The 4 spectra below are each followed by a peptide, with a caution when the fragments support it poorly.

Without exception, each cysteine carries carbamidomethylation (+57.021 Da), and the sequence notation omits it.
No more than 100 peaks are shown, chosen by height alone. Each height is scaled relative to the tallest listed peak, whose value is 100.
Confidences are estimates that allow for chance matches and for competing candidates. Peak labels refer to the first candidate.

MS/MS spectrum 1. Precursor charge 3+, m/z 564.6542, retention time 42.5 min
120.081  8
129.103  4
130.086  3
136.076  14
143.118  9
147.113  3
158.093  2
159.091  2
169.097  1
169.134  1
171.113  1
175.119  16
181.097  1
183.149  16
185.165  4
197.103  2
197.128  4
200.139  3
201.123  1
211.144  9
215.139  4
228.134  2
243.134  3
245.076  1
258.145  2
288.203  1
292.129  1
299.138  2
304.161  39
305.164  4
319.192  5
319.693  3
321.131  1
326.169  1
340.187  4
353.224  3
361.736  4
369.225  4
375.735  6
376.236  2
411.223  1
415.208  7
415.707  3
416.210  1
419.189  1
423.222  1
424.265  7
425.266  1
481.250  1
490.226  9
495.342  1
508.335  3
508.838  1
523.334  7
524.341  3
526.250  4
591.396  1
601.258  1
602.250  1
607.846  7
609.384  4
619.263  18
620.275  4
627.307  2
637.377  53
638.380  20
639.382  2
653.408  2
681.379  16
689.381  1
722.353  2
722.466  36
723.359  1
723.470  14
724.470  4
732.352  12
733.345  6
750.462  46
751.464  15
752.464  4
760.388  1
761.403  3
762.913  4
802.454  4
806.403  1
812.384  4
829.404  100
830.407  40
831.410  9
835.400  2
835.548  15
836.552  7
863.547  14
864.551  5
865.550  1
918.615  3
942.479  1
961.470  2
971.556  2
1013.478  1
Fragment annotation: 175.119 y1, 304.161 y2, 419.189 y3, 490.226 y4, 619.263 y5, 732.352 y6, 829.404 y7, 415.208 y7^2+, 424.265 b4, 523.334 b5, 637.377 b6, 319.192 b6^2+, 750.462 b7, 375.735 b7^2+, 863.547 b8, 158.093 y1-NH3, 601.258 y5-H2O, 812.384 y7-NH3, 197.103 b2-NH3, 495.342 a5, 609.384 a6, 722.466 a7, 835.548 a8, 183.149 int PI-CO, 200.139 int NL-CO, 211.144 int PI, 215.139 int LE-CO, 228.134 int NL, 243.134 int LE, 245.076 int N[Deamidated]E, 340.187 int PLE, 411.223 int PLEA, 526.250 int PLEAN[Deamidated], 305.164 y2 iso1, 319.693 b6^2+ iso1, 376.236 b7^2+ iso1, 415.707 y7^2+ iso1, 416.210 y7^2+ iso2, 425.266 b4 iso1, 524.341 b5 iso1, 638.380 b6 iso1, 639.382 b6 iso2, 723.470 a7 iso1, 724.470 a7 iso2, 751.464 b7 iso1, 752.464 b7 iso2, 830.407 y7 iso1, 831.410 y7 iso2, 836.552 a8 iso1, 864.551 b8 iso1, 865.550 b8 iso2
Possible sequences:
  GRPIVNLLPLEAN[Deamidated]ER (confident, 99%)
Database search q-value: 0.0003
Order not shown by the fragments: G1-I4

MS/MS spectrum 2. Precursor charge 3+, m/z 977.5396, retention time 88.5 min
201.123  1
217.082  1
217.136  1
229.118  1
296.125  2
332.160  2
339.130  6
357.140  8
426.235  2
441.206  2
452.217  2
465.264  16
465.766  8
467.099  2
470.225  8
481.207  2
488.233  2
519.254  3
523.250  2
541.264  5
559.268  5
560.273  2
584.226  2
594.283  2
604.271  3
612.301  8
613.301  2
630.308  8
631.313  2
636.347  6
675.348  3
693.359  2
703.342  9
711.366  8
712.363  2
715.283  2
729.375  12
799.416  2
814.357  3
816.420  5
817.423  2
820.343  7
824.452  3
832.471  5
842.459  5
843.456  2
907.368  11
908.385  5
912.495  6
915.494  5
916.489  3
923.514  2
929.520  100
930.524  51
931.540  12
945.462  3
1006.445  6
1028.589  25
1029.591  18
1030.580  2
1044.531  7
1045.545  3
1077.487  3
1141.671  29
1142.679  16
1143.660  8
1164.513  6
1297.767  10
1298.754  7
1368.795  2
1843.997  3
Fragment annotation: 636.347 y5, 832.471 y7, 929.520 y8, 465.264 y8^2+, 1028.589 y9, 1141.671 y10, 1297.767 y12, 1368.795 y13, 1843.997 y18, 488.233 b5, 559.268 b6, 630.308 b7, 729.375 b8, 842.459 b9, 912.495 y8-NH3, 357.140 b4-H2O, 470.225 b5-H2O, 541.264 b6-H2O, 612.301 b7-H2O, 711.366 b8-H2O, 824.452 b9-H2O, 332.160 int PFS, 465.766 y8^2+ iso1, 560.273 b6 iso1, 613.301 b7-H2O iso1, 631.313 b7 iso1, 712.363 b8-H2O iso1, 843.456 b9 iso1, 930.524 y8 iso1, 1029.591 y9 iso1, 1142.679 y10 iso1
Possible sequences:
  DASTIAAVIIEPFSGSAGVIVPPVGYLQR via the M+3 peak (probable, 90%)
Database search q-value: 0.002
Order not shown by the fragments: D1-I5, I10-E11, P12-S16, G18-V19, P23-V24, G25-R29

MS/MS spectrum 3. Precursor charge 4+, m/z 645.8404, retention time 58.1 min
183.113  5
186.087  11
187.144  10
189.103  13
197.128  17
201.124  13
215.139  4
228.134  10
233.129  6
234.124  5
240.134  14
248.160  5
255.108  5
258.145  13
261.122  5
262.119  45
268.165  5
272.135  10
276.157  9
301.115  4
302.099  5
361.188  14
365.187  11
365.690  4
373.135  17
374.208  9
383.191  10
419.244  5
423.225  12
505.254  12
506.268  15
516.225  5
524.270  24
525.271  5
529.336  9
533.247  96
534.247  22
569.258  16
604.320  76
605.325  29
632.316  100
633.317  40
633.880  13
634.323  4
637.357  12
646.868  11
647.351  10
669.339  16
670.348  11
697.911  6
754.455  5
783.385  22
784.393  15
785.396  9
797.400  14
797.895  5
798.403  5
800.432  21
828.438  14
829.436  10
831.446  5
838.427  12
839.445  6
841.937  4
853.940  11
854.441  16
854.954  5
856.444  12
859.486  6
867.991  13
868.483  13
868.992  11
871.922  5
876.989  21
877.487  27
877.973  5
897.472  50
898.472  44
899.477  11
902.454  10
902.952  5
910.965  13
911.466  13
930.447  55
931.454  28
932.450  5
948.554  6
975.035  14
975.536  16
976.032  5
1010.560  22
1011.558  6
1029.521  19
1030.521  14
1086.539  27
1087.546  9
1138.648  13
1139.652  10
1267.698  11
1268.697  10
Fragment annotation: nothing assigned
Possible sequences: no peptide assigned

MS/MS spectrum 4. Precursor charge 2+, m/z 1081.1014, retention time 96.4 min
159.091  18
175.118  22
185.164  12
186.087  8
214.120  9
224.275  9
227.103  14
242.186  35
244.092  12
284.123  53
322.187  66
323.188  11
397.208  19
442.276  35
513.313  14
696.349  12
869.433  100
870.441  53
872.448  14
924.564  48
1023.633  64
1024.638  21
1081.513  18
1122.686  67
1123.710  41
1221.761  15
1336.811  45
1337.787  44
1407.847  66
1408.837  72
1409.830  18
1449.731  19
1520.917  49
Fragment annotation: 175.118 y1, 442.276 y4, 513.313 y5, 924.564 y9, 1023.633 y10, 1122.686 y11, 1221.761 y12, 1336.811 y13, 1407.847 y14, 1520.917 y15, 244.092 b2, 186.087 int AN, 284.123 int PAD, 397.208 int PADL, 1024.638 y10 iso1
Possible sequences:
  DQPADLLADVVVANILAGPLR via the M+1 peak (likely, 70%)
  DQ[Deamidated]PADLLADVVVANILAGPLR (unlikely, 20%)

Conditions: Proteins were digested with trypsin. Spectra were acquired by HCD fragmentation; the instrument was Q Exactive HF.